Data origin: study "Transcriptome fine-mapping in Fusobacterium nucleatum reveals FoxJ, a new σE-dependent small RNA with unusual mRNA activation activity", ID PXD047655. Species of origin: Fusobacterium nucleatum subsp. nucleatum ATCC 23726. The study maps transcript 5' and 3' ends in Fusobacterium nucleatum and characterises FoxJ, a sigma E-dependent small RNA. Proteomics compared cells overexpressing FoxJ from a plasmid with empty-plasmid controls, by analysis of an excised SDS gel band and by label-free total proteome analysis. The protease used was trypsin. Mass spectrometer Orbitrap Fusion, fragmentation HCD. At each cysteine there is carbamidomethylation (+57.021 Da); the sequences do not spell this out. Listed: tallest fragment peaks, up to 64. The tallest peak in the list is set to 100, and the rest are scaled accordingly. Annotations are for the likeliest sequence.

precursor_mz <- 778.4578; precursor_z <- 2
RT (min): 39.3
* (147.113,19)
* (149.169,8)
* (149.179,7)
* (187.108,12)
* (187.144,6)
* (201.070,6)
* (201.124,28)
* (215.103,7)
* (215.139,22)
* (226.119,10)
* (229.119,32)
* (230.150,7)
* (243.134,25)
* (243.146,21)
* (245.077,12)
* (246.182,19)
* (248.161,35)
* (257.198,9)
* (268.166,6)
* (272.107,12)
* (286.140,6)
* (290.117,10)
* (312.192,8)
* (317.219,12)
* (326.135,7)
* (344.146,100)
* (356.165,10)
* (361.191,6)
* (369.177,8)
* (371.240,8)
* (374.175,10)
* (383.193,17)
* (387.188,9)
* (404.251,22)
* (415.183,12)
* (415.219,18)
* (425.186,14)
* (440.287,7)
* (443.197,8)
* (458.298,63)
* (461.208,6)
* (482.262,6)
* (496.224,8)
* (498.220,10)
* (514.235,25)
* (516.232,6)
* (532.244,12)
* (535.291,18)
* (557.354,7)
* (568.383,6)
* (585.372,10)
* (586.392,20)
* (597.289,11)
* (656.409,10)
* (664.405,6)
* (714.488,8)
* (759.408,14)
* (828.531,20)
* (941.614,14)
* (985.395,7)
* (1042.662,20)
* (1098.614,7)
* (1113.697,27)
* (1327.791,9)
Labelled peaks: 147.113 is y(1), 248.161 is y(2), 458.298 is y(4), 586.392 is y(5), 714.488 is y(6), 828.531 is y(7), 941.614 is y(8), 1042.662 is y(9), 1113.697 is y(10), 557.354 is y(10)^2+, 1327.791 is y(12), 664.405 is y(12)^2+, 229.119 is b(2), 344.146 is b(3), 1098.614 is b(10), 230.150 is y(2)-H2O, 440.287 is y(4)-H2O, 568.383 is y(5)-H2O, 326.135 is b(3)-H2O, 597.289 is b(6)-H2O, 201.124 is a(2), 187.108 is internal DV-CO, 187.144 is internal TI-CO, 215.103 is internal DV, 215.139 is internal TI, 243.146 is internal NK, 245.077 is internal ED, 257.198 is internal KK, 286.140 is internal DVA, 312.192 is internal PIT, 371.240 is internal NKK, 387.188 is internal DVAT, 415.183 is internal EDVA
Top candidate: VEDVATINKKPITK [99%]
Mods: none; Formula: C69H122N18O22; Calculated monoisotopic mass: 1554.8981 Da; Precursor mass error: +1.9 ppm; Cleavages seen: 11 of 13; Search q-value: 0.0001; Protein: Large ribosomal subunit protein uL23 (rplW, Q8RIF7); Protein positions: 51-64; Taxon: Fusobacterium nucleatum; Observed mass: 1554.901 Da